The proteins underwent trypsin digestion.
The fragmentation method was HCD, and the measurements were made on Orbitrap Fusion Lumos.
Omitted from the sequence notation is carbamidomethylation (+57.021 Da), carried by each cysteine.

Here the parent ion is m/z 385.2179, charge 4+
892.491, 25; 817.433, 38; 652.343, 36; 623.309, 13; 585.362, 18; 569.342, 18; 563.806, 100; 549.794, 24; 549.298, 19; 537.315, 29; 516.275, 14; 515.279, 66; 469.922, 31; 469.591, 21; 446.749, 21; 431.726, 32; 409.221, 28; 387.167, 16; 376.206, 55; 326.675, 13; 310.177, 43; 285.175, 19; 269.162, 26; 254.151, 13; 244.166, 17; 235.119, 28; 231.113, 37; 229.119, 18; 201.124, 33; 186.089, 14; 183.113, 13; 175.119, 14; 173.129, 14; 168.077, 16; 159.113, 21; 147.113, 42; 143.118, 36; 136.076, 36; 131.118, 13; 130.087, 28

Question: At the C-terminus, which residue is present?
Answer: Lysine (K).

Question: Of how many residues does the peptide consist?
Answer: 13 residues.

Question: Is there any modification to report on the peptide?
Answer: None to report.

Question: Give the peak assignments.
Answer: 130.087 is y1-NH3, 136.076 is imm. Y, 147.113 is y1, 310.177 is y2, 376.206 is y9+++, 446.749 is y7++, 515.279 is y8++, 563.806 is y9++, 623.309 is y5, 892.491 is y7

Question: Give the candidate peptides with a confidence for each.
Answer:
1. IQGIPHLRPSEYK [high, 99%]